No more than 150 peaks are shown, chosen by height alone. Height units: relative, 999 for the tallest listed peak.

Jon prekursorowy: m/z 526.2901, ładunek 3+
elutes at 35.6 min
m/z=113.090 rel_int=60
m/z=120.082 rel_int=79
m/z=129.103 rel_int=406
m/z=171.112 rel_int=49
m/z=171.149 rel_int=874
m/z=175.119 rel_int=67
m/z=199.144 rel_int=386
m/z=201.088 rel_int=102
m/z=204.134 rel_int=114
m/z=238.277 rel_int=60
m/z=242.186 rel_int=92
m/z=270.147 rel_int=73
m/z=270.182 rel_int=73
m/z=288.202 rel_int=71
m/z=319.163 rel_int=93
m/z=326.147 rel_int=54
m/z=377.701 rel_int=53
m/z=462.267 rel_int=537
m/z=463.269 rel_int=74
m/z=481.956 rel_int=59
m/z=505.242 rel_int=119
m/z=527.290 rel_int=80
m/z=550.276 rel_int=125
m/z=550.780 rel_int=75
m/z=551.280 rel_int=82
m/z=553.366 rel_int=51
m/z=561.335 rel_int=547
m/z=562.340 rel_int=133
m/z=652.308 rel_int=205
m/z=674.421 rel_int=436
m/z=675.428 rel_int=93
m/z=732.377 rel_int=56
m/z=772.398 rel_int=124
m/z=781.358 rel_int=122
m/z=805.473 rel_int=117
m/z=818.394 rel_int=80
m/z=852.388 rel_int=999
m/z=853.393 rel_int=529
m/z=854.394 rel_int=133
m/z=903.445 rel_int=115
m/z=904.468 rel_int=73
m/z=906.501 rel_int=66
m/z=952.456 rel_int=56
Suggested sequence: LKPTAC[Carbamidomethyl]TMLVSSLR (99%)
Modified residues: carbamidomethylation on C6
Share of listed intensity explained: 33%
Bond coverage: 9 of 13
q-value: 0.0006
Protein: Pyruvate carboxylase, mitochondrial (PC, P11498)
Protein's organism: Homo sapiens
Precursor neutral mass: 1575.848 Da
Termini: one end was not made by the enzyme
Fragment matches:
ion	m/z
y1	175.119
b2	242.186
y2	288.202
b7-H2O++	377.701
y4	462.267
y4 isotope	463.269
y5	561.335
y5 isotope	562.340
y6	674.421
y6 isotope	675.428
y13++	732.377
b7	772.398
y7	805.473
b8	903.445
y8	906.501

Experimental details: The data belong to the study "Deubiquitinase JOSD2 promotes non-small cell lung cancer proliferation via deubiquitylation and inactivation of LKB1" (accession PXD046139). The sample comes from Homo sapiens. Sample details: material: cell lysate affinity pull-down. Proteolysis: trypsin. Setup: Q Exactive Plus, HCD.